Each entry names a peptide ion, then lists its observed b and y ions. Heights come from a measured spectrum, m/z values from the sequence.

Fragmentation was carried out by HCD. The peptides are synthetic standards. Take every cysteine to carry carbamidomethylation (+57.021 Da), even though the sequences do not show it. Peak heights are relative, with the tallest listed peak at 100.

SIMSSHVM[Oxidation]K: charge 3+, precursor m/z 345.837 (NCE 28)
147.113   82 <y1>
201.123   29 <b2>
265.641   13 <y4(2+)>
294.148   21 <y2>
309.157   14 <y5(2+)>
352.673   34 <y6(2+)>
393.217   21 <y3>
418.194   31 <y7(2+)>
530.276   12 <y4>
617.308   34 <y5>
704.340   100 <y6>

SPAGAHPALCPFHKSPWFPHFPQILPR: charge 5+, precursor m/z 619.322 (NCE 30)
175.119   13 <y1>
185.092   20 <b2>
261.127   6 <b6(2+)>
272.172   4 <y2>
345.172   2 <b8(2+)>
362.229   23 <y6(2+)>
385.256   3 <y3>
435.763   8 <y7(2+)>
491.247   4 <b14(3+)>
498.340   7 <y4>
504.293   6 <y8(2+)>
520.258   2 <b15(3+)>
521.247   10 <b6>
530.256   2 <b11(2+)>
552.819   16 <y9(2+)>
618.299   3 <b7>
626.398   5 <y5>
629.677   3 <y15(3+)>
723.451   100 <y6>
736.367   3 <b14(2+)>
764.395   4 <y18(3+)>
767.919   12 <y12(2+)>
779.883   8 <b15(2+)>
802.089   4 <y19(3+)>
802.421   9 <b9>
811.436   14 <y13(2+)>
858.119   14 <y21(3+)>
870.520   18 <y7>
875.483   8 <y14(2+)>
903.450   6 <b24(3+)>
1007.578   3 <y8>
1104.631   10 <y9>

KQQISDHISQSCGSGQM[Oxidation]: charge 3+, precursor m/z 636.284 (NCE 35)
166.053   100 <y1>
257.161   4 <b2>
294.112   5 <y2>
351.133   3 <y3>
385.219   3 <b3>
419.214   14 <b7(2+)>
438.165   1 <y4>
475.756   4 <b8(2+)>
495.187   1 <y5>
498.303   3 <b4>
519.272   5 <b9(2+)>
583.302   5 <b10(2+)>
585.336   1 <b5>
626.818   7 <b11(2+)>
700.362   6 <b6>
706.833   3 <b12(2+)>
735.344   4 <b13(2+)>
778.860   3 <b14(2+)>
807.370   3 <b15(2+)>
837.421   7 <b7>
871.400   2 <b16(2+)>
950.505   5 <b8>
1037.537   2 <b9>
1165.596   1 <b10>
1252.628   1 <b11>

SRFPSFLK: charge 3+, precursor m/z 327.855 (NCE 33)
147.113   40 <y1>
244.140   100 <b2>
260.197   30 <y2>
391.209   69 <b3>
407.265   10 <y3>
494.297   10 <y4>
575.294   4 <b5>
591.350   2 <y5>

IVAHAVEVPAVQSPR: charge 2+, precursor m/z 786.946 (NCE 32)
175.119   3 <y1>
213.160   11 <b2>
272.172   6 <y2>
284.197   3 <b3>
359.204   5 <y3>
421.256   31 <b4>
487.262   4 <y4>
492.293   46 <b5>
586.331   3 <y5>
591.361   20 <b6>
645.352   36 <y12(2+)>
657.368   3 <y6>
680.870   13 <y13(2+)>
720.404   23 <b7>
730.404   4 <y14(2+)>
754.421   100 <y7>
819.472   14 <b8>
853.489   41 <y8>
982.532   77 <y9>
987.562   2 <b10>
1081.600   90 <y10>
1152.637   99 <y11>
1289.696   11 <y12>
1360.733   8 <y13>

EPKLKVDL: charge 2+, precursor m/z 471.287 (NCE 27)
132.102   19 <y1>
227.103   2 <b2>
247.129   51 <y2>
346.197   6 <y3>
358.239   17 <y6(2+)>
405.740   100 <b7(2+)>
406.766   71 <y7(2+)>
474.292   15 <y4>
587.376   17 <y5>
695.445   4 <b6>
715.471   14 <y6>
810.472   17 <b7>

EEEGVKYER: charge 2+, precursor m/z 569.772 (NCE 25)
175.119   23 <y1>
259.092   24 <b2>
298.164   3 <y4(2+)>
304.162   8 <y2>
376.208   25 <y6(2+)>
388.135   10 <b3>
440.730   100 <y7(2+)>
445.157   6 <b4>
467.225   37 <y3>
505.251   44 <y8(2+)>
544.225   14 <b5>
595.320   66 <y4>
672.320   2 <b6>
694.388   10 <y5>
751.410   44 <y6>
835.383   2 <b7>
880.452   38 <y7>
964.426   11 <b8>
1009.495   2 <y8>

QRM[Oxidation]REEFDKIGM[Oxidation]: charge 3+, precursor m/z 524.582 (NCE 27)
166.053   95 <y1>
223.075   91 <y2>
294.655   7 <b4(2+)>
336.159   17 <y3>
359.177   12 <b5(2+)>
363.678   6 <y6(2+)>
423.698   19 <b6(2+)>
464.254   14 <y4>
554.746   55 <b8(2+)>
570.771   7 <y9(2+)>
579.281   14 <y5>
618.793   90 <b9(2+)>
675.335   100 <b10(2+)>
703.846   88 <b11(2+)>
726.349   21 <y6>
855.392   8 <y7>

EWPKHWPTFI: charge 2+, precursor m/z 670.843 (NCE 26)
132.102   17 <y1>
279.170   29 <y2>
316.129   35 <b2>
477.271   38 <y4>
513.282   62 <y8(2+)>
531.761   24 <b8(2+)>
605.296   26 <b9(2+)>
663.350   25 <y5>
1025.557   100 <y8>

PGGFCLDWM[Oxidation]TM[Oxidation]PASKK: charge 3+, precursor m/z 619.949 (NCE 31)
147.113   34 <y1>
155.081   30 <b2>
212.103   16 <b3>
265.668   10 <y5(2+)>
275.208   11 <y2>
339.186   6 <y6(2+)>
359.171   13 <b4>
362.240   12 <y3>
389.710   7 <y7(2+)>
463.228   9 <y8(2+)>
519.202   26 <b5>
530.330   100 <y5>
556.267   26 <y9(2+)>
632.286   20 <b6>
677.365   17 <y6>
747.313   64 <b7>
750.338   10 <y12(2+)>
778.413   34 <y7>
880.894   20 <y15(2+)>
925.448   12 <y8>
933.392   14 <b8>

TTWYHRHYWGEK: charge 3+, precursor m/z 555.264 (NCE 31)
147.113   17 <y1>
203.103   22 <b2>
276.155   3 <y2>
333.177   13 <y3>
345.156   1 <b5(2+)>
389.182   2 <b3>
410.193   2 <y6(2+)>
423.206   1 <b6(2+)>
488.243   24 <y7(2+)>
491.736   3 <b7(2+)>
519.256   13 <y4>
556.773   30 <y8(2+)>
573.267   4 <b8(2+)>
638.305   50 <y9(2+)>
666.307   2 <b9(2+)>
682.320   7 <y5>
689.304   1 <b5>
694.818   7 <b10(2+)>
731.344   100 <y10(2+)>
759.339   11 <b11(2+)>
781.868   20 <y11(2+)>
819.378   5 <y6>
845.405   1 <b6>
975.480   3 <y7>
982.464   1 <b7>
1112.538   3 <y8>
1145.528   1 <b8>
1275.602   1 <y9>

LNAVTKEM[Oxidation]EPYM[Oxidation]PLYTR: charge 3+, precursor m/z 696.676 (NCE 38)
175.119   22 <y1>
228.134   60 <b2>
276.167   10 <y2>
299.171   30 <b3>
325.187   6 <y5(2+)>
398.240   1 <b4>
398.705   1 <y6(2+)>
439.230   15 <y3>
528.763   3 <y8(2+)>
552.314   9 <y4>
649.367   100 <y5>
756.425   3 <b7>
796.402   11 <y6>
903.460   2 <b8>
959.466   4 <y7>
1032.503   3 <b9>
1056.518   15 <y8>